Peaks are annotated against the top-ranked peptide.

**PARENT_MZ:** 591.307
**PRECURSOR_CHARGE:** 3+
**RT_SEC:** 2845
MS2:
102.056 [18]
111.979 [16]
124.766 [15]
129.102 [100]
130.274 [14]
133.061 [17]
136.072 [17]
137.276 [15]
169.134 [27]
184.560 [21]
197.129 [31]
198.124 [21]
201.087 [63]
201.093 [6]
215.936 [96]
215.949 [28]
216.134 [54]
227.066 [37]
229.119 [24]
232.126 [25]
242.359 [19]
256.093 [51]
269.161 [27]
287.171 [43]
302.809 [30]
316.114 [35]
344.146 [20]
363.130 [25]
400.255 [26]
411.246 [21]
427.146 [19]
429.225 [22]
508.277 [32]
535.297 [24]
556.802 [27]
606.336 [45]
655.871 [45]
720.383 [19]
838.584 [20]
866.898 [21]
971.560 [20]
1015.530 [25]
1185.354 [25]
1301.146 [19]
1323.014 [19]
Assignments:
* 216.134 = b2 +SK
* 287.171 = b3 +A
* 400.255 = b4 +L
* 508.277 = b10++
* 556.802 = b11++ +P
* 606.336 = b12++ +V
* 655.871 = b13++ +V
* 201.087 = y2-NH3
* 316.114 = y3-NH3
* 198.124 = b2-H2O
* 269.161 = b3-H2O
* 344.146 = int(VED)
* 102.056 = E immonium
Best candidate: SKALSTSKPDPVVEDQA
Reliability: 99%
Mods: none
Chemical formula: C75H126N20O29
Backbone bonds with an ion: 7 of 16
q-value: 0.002
Neutral mass: 1770.899 Da
Peptide ends: one end was not made by the enzyme

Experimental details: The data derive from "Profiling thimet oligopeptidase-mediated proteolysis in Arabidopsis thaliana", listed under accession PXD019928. This sample is of Arabidopsis thaliana origin. Sample conditions: strain: Col-0; material: leaf (rosette); time: 6 weeks; extract: TCA/acetone extract, SCX peptide enrichment. The sample was digested using trypsin. Instrument of acquisition: Q Exactive HF-X.